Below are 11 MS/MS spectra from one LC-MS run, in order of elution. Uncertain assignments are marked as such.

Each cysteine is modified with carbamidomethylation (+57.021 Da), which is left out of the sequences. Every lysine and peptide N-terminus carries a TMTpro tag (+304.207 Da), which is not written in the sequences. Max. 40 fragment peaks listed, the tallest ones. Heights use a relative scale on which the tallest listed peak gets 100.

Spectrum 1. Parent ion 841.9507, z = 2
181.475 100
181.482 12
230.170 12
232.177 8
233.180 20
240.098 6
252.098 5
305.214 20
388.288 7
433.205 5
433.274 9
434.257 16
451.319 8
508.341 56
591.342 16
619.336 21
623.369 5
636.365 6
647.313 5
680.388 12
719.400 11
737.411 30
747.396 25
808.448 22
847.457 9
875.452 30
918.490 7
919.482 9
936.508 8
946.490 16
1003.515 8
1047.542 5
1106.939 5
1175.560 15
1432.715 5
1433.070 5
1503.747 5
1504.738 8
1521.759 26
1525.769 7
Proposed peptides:
1. Q[+0.9840]GQQQAGGDGK 0.85
2. QGQ[+0.9840]QQAGGDGK 0.15
Chemical formula: C57[13C]14H117N17[15N]4O25; Theoretical neutral mass: 1681.8881 Da; Error: -0.7 ppm; Intensity explained: 58%; Cleavages seen: 9 of 10; Residues whose order the peaks leave open: G2-Q3
Matched peaks (best match):
181.475 100 ?
181.482 12 ?
230.170 12 ?
232.177 8 ?
233.180 20 ?
240.098 6 ?
252.098 5 ?
305.214 20 tag ion
388.288 7 ?
433.205 5 ?
433.274 9 ?
434.257 16 b1
451.319 8 y1
508.341 56 y2
591.342 16 a3
619.336 21 b3
623.369 5 y3
636.365 6 ?
647.313 5 ?
680.388 12 y4
719.400 11 y5-H2O
737.411 30 y5
747.396 25 b4
808.448 22 y6
847.457 9 a5
875.452 30 b5
918.490 7 y7-H2O
919.482 9 y7-NH3
936.508 8 y7
946.490 16 b6
1003.515 8 b7
1047.542 5 y8-NH3
1106.939 5 ?
1175.560 15 b9
1432.715 5 ?
1433.070 5 ?
1503.747 5 ?
1504.738 8 ?
1521.759 26 ?
1525.769 7 ?

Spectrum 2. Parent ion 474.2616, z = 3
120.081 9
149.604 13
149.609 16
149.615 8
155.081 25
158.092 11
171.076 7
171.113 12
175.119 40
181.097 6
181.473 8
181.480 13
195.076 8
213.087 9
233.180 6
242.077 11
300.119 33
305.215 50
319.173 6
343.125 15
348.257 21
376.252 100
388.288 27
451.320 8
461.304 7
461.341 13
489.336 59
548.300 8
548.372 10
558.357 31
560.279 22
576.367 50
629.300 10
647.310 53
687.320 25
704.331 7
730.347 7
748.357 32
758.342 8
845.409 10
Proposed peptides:
1. AISPTSATS[-18.0106]SGR 0.45
2. AISPTSAT[-18.0106]SSGR 0.35
Matched peaks (best match):
120.081 9 ?
149.604 13 ?
149.609 16 ?
149.615 8 ?
155.081 25 ?
158.092 11 y1-NH3
171.076 7 internal TS[-18.0106]
171.113 12 ?
175.119 40 y1
181.097 6 ?
181.473 8 ?
181.480 13 ?
195.076 8 ?
213.087 9 ?
233.180 6 ?
242.077 11 ?
300.119 33 ?
305.215 50 tag ion
319.173 6 y3
343.125 15 ?
348.257 21 a1
376.252 100 b1
388.288 27 ?
451.320 8 ?
461.304 7 ?
461.341 13 a2
489.336 59 b2
548.300 8 ?
548.372 10 a3
558.357 31 b3-H2O
560.279 22 y6
576.367 50 b3
629.300 10 y7-H2O
647.310 53 y7
687.320 25 ?
704.331 7 ?
730.347 7 y8-H2O
748.357 32 y8
758.342 8 ?
845.409 10 y9

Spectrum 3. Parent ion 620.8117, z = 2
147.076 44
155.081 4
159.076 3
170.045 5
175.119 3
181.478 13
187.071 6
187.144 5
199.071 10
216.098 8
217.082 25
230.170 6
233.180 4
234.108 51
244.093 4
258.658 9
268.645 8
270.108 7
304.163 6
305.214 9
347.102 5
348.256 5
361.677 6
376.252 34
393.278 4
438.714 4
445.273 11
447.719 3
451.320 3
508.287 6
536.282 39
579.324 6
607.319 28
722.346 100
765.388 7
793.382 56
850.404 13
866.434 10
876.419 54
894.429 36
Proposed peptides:
1. ACADATLSQ 0.99
Chemical formula: C44[13C]7H86N12[15N]2O19S; Theoretical neutral mass: 1239.6090 Da; Error: -0.1 ppm; Intensity explained: 80%; Cleavages seen: 8 of 8; Residues whose order the peaks leave open: none
Matched peaks:
147.076 44 y1
155.081 4 ?
159.076 3 internal AD-CO
170.045 5 ?
175.119 3 ?
181.478 13 ?
187.071 6 internal AD
187.144 5 ?
199.071 10 ?
216.098 8 y2-H2O
217.082 25 y2-NH3
230.170 6 ?
233.180 4 ?
234.108 51 y2
244.093 4 ?
258.658 9 ?
268.645 8 ?
270.108 7 ?
304.163 6 ?
305.214 9 tag ion
347.102 5 internal CAD
348.256 5 a1
361.677 6 ?
376.252 34 b1
393.278 4 ?
438.714 4 ?
445.273 11 ?
447.719 3 ?
451.320 3 ?
508.287 6 a2
536.282 39 b2
579.324 6 a3
607.319 28 b3
722.346 100 b4
765.388 7 a5
793.382 56 b5
850.404 13 ?
866.434 10 a6
876.419 54 b6-H2O
894.429 36 b6

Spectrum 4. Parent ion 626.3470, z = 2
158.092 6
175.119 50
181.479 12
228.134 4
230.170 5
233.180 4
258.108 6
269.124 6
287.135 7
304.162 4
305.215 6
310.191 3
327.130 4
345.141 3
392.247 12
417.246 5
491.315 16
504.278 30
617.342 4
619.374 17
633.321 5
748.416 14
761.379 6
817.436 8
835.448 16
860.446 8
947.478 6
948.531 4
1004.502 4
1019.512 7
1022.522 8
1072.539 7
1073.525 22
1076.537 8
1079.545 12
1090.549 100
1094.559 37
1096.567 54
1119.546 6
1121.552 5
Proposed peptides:
1. SVQESLER 0.99
Chemical formula: C46[13C]7H91N13[15N]2O19; Theoretical neutral mass: 1250.6791 Da; Error: +0.3 ppm; Intensity explained: 41%; Cleavages seen: 7 of 7; Residues whose order the peaks leave open: none
Matched peaks:
158.092 6 y1-NH3
175.119 50 y1
181.479 12 ?
228.134 4 ?
230.170 5 ?
233.180 4 ?
258.108 6 ?
269.124 6 ?
287.135 7 y2-NH3
304.162 4 y2
305.215 6 tag ion
310.191 3 ?
327.130 4 internal QES-H2O
345.141 3 internal QES
392.247 12 b1
417.246 5 y3
491.315 16 b2
504.278 30 y4
617.342 4 precursor-H2O++
619.374 17 b3
633.321 5 y5
748.416 14 b4
761.379 6 y6
817.436 8 b5-H2O
835.448 16 b5
860.446 8 y7
947.478 6 ?
948.531 4 b6
1004.502 4 ?
1019.512 7 ?
1022.522 8 ?
1072.539 7 ?
1073.525 22 ?
1076.537 8 ?
1079.545 12 ?
1090.549 100 ?
1094.559 37 ?
1096.567 54 ?
1119.546 6 ?
1121.552 5 ?

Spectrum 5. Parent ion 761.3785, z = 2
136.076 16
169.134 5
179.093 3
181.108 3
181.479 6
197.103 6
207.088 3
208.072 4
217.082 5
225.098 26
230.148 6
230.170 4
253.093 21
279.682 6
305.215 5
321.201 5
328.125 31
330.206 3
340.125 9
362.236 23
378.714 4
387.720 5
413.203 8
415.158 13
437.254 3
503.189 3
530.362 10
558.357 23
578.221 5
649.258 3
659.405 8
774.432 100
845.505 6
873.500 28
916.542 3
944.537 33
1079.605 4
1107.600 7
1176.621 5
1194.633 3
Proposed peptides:
1. GPVTDVAYSHDG 0.99
Chemical formula: C60[13C]7H101N15[15N]2O23; Theoretical neutral mass: 1520.7432 Da; Error: -0.5 ppm; Intensity explained: 88%; Cleavages seen: 8 of 11; Residues whose order the peaks leave open: P2-V3, H10-G12
Matched peaks:
136.076 16 imm(Y)
169.134 5 ?
179.093 3 ?
181.108 3 ?
181.479 6 ?
197.103 6 internal SH-CO
207.088 3 internal SH-H2O
208.072 4 ?
217.082 5 internal TD
225.098 26 internal SH
230.148 6 ?
230.170 4 ?
253.093 21 internal HD
279.682 6 ?
305.215 5 tag ion
321.201 5 ?
328.125 31 y3
330.206 3 ?
340.125 9 internal SHD
362.236 23 b1
378.714 4 ?
387.720 5 ?
413.203 8 internal PVTD
415.158 13 y4
437.254 3 ?
503.189 3 internal YSHD
530.362 10 a3
558.357 23 b3
578.221 5 y5
649.258 3 y6
659.405 8 b4
774.432 100 b5
845.505 6 a6
873.500 28 b6
916.542 3 a7
944.537 33 b7
1079.605 4 a8
1107.600 7 b8
1176.621 5 b9-H2O
1194.633 3 b9

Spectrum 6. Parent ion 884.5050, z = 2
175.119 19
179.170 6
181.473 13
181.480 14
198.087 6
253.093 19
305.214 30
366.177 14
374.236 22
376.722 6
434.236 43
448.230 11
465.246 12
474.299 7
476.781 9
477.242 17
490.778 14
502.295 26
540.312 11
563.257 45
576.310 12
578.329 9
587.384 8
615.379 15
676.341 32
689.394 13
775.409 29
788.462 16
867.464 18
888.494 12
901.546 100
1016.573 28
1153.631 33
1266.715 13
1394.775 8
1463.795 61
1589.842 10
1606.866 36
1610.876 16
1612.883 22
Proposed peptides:
1. S[-18.0106]QIHDIVLVGGSTR 0.90
Chemical formula: C71[13C]7H131N21[15N]2O23; Theoretical neutral mass: 1766.9964 Da; Error: -0.5 ppm; Intensity explained: 53%; Cleavages seen: 10 of 13; Residues whose order the peaks leave open: G10-T13
Matched peaks:
175.119 19 y1
179.170 6 ?
181.473 13 ?
181.480 14 ?
198.087 6 ?
253.093 19 internal HD
305.214 30 tag ion
366.177 14 internal IHD
374.236 22 b1
376.722 6 ?
434.236 43 ?
448.230 11 ?
465.246 12 internal HDIV
474.299 7 a2
476.781 9 ?
477.242 17 y5
490.778 14 ?
502.295 26 b2
540.312 11 b7++
563.257 45 ?
576.310 12 y6
578.329 9 ?
587.384 8 a3
615.379 15 b3
676.341 32 ?
689.394 13 y7
775.409 29 ?
788.462 16 y8
867.464 18 b5
888.494 12 ?
901.546 100 y9
1016.573 28 y10
1153.631 33 y11
1266.715 13 y12
1394.775 8 y13
1463.795 61 ?
1589.842 10 ?
1606.866 36 ?
1610.876 16 ?
1612.883 22 ?

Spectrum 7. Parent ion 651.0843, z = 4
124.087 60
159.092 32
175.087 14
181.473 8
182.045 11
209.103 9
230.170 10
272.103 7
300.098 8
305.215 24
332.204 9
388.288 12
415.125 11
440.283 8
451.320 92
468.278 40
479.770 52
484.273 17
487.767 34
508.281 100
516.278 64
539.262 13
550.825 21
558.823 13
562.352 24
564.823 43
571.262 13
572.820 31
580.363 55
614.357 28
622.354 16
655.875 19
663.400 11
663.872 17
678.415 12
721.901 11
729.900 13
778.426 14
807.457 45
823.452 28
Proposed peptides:
1. YPIEHGIITNW[+15.9949]DDM[+15.9949]EK 0.35
Matched peaks:
124.087 60 ?
159.092 32 imm(W)
175.087 14 ?
181.473 8 ?
182.045 11 ?
209.103 9 ?
230.170 10 ?
272.103 7 ?
300.098 8 ?
305.215 24 tag ion
332.204 9 ?
388.288 12 ?
415.125 11 ?
440.283 8 a1
451.320 92 y1
468.278 40 b1
479.770 52 ?
484.273 17 ?
487.767 34 ?
508.281 100 ?
516.278 64 ?
539.262 13 ?
550.825 21 ?
558.823 13 ?
562.352 24 y2-H2O
564.823 43 ?
571.262 13 y6-H2O++
572.820 31 ?
580.363 55 y2
614.357 28 b8++
622.354 16 ?
655.875 19 b9-H2O++
663.400 11 y3-CH4SO
663.872 17 ?
678.415 12 b3
721.901 11 b10++
729.900 13 ?
778.426 14 y4-CH4SO
807.457 45 b4
823.452 28 ?

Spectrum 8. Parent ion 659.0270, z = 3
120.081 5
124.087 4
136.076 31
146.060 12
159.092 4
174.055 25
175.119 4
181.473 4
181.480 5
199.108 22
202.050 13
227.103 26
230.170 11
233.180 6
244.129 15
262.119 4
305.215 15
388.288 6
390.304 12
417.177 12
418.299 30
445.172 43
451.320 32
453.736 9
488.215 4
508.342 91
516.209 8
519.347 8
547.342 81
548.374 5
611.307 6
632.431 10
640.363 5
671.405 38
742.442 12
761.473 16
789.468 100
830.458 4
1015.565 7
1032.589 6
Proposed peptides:
1. LEIEPEW[+31.9898]AYGK 0.90
Chemical formula: C79[13C]14H141N15[15N]4O27; Theoretical neutral mass: 1974.0595 Da; Error: -0.2 ppm; Intensity explained: 78%; Cleavages seen: 8 of 10; Residues whose order the peaks leave open: I3-E4, P5-E6
Matched peaks:
120.081 5 ?
124.087 4 ?
136.076 31 imm(Y)
146.060 12 ?
159.092 4 imm(W)
174.055 25 ?
175.119 4 ?
181.473 4 ?
181.480 5 ?
199.108 22 internal EP-CO
202.050 13 ?
227.103 26 internal EP
230.170 11 ?
233.180 6 ?
244.129 15 ?
262.119 4 ?
305.215 15 tag ion
388.288 6 ?
390.304 12 a1
417.177 12 ?
418.299 30 b1
445.172 43 internal PEW[+31.9898]
451.320 32 y1
453.736 9 ?
488.215 4 ?
508.342 91 y2
516.209 8 internal PEW[+31.9898]A
519.347 8 a2
547.342 81 b2
548.374 5 ?
611.307 6 ?
632.431 10 a3
640.363 5 ?
671.405 38 y3
742.442 12 y4
761.473 16 a4
789.468 100 b4
830.458 4 ?
1015.565 7 b6
1032.589 6 ?

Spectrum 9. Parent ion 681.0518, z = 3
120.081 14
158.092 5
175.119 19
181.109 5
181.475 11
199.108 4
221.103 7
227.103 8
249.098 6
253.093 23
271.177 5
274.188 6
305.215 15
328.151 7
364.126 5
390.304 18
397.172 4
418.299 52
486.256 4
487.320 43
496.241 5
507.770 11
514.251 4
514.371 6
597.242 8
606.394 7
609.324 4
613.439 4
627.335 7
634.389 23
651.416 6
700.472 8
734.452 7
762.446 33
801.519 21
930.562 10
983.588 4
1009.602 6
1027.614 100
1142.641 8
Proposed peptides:
1. LS[-18.0106]FQHDPETSVLILR 0.90
Chemical formula: C87[13C]7H150N22[15N]2O26; Theoretical neutral mass: 2040.1329 Da; Error: +0.3 ppm; Intensity explained: 86%; Cleavages seen: 12 of 14; Species: Mus musculus; Residues whose order the peaks leave open: none
Matched peaks:
120.081 14 imm(F)
158.092 5 y1-NH3
175.119 19 y1
181.109 5 ?
181.475 11 ?
199.108 4 internal PE-CO
221.103 7 ?
227.103 8 internal PE
249.098 6 ?
253.093 23 internal HD
271.177 5 y2-NH3
274.188 6 ?
305.215 15 tag ion
328.151 7 internal PET
364.126 5 ?
390.304 18 a1
397.172 4 ?
418.299 52 b1
486.256 4 ?
487.320 43 b2
496.241 5 ?
507.770 11 b6++
514.251 4 internal PETSV
514.371 6 y4
597.242 8 ?
606.394 7 a3
609.324 4 ?
613.439 4 y5
627.335 7 internal PETSVL
634.389 23 b3
651.416 6 ?
700.472 8 y6
734.452 7 a4
762.446 33 b4
801.519 21 y7
930.562 10 y8
983.588 4 ?
1009.602 6 y9-H2O
1027.614 100 y9
1142.641 8 y10

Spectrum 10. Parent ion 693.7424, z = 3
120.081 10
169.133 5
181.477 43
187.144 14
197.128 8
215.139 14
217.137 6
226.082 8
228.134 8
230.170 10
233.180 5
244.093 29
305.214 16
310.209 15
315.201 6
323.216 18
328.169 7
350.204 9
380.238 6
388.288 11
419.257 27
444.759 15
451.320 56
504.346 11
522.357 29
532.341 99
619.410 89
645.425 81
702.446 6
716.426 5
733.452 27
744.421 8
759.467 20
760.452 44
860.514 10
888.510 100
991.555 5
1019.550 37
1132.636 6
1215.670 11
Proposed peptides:
1. NLINQ[+0.9840]MLTINPAK 0.70
2. NLIN[+0.9840]QMLTINPAK 0.30
Matched peaks (best match):
120.081 10 ?
169.133 5 ?
181.477 43 ?
187.144 14 internal LT-CO
197.128 8 internal LT-H2O
215.139 14 internal LT
217.137 6 ?
226.082 8 ?
228.134 8 internal IN
230.170 10 ?
233.180 5 ?
244.093 29 internal NQ[+0.9840]
305.214 16 tag ion
310.209 15 y3++
315.201 6 ?
323.216 18 ?
328.169 7 ?
350.204 9 ?
380.238 6 ?
388.288 11 ?
419.257 27 b1
444.759 15 ?
451.320 56 y1
504.346 11 a2
522.357 29 y2
532.341 99 b2
619.410 89 y3
645.425 81 b3
702.446 6 ?
716.426 5 y4-NH3
733.452 27 y4
744.421 8 ?
759.467 20 b4
760.452 44 ?
860.514 10 a5
888.510 100 b5
991.555 5 a6
1019.550 37 b6
1132.636 6 b7
1215.670 11 b8-H2O

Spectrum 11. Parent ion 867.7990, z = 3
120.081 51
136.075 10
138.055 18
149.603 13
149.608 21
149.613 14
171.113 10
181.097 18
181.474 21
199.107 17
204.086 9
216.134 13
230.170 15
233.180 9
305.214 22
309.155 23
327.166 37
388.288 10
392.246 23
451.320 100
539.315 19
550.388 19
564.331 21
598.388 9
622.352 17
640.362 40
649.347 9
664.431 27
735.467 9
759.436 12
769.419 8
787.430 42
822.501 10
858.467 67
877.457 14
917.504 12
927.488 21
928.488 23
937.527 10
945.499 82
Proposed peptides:
1. SFTFASPTQVFFDSANVK 0.99
Chemical formula: C109[13C]14H183N23[15N]4O34; Theoretical neutral mass: 2600.3772 Da; Error: -0.8 ppm; Intensity explained: 78%; Cleavages seen: 12 of 17; Species: Mus musculus; Residues whose order the peaks leave open: P7-F12
Matched peaks:
120.081 51 imm(F)
136.075 10 ?
138.055 18 ?
149.603 13 ?
149.608 21 ?
149.613 14 ?
171.113 10 internal PT-CO
181.097 18 internal PT-H2O
181.474 21 ?
199.107 17 internal PT
204.086 9 ?
216.134 13 ?
230.170 15 ?
233.180 9 ?
305.214 22 tag ion
309.155 23 internal PTQ-H2O
327.166 37 internal PTQ
388.288 10 ?
392.246 23 b1
451.320 100 y1
539.315 19 b2
550.388 19 y2
564.331 21 ?
598.388 9 ?
622.352 17 b3-H2O
640.362 40 b3
649.347 9 ?
664.431 27 y3
735.467 9 y4
759.436 12 a4
769.419 8 b4-H2O
787.430 42 b4
822.501 10 y5
858.467 67 b5
877.457 14 ?
917.504 12 a6
927.488 21 b6-H2O
928.488 23 b6-H2O 13C
937.527 10 y6
945.499 82 b6

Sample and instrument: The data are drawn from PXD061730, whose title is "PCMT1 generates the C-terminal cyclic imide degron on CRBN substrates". The study covers Homo sapiens and Mus musculus. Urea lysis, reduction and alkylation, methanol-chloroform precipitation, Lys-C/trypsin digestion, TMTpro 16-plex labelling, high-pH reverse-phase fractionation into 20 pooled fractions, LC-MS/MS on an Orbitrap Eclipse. Digestion was done with trypsin. The mass spectrometer used was Orbitrap Eclipse, with HCD as the fragmentation method.